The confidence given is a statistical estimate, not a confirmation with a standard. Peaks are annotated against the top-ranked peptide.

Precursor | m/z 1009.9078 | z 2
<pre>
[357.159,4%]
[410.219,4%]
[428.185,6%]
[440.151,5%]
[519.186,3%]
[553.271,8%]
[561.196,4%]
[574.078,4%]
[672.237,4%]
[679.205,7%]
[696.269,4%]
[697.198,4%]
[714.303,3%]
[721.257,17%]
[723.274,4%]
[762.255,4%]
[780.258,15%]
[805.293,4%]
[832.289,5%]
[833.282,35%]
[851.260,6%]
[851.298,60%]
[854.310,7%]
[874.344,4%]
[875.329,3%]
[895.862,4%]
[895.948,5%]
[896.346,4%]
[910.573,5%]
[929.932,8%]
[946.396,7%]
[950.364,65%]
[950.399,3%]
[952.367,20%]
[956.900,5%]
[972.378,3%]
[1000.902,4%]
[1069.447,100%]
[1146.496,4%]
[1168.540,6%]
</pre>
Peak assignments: int PVC(cam) 357.159, b4 519.186, y5 553.271, b5 679.205, y6-NH3 696.269, b6-H2O 762.255, b6 780.258, b7-H2O 833.282, b7 851.298, b8 950.364, y8 972.378, prec-H2O 2+ 1000.902, y9 1069.447, b10 1146.496, y10 1168.540
Candidates:
#1 (cam)-ATC(cam)EC(cam)TAVPVC(cam)C(cam)GSAYR 40%
Precursor neutral mass: 2017.801 Da

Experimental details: Proteins were digested with trypsin.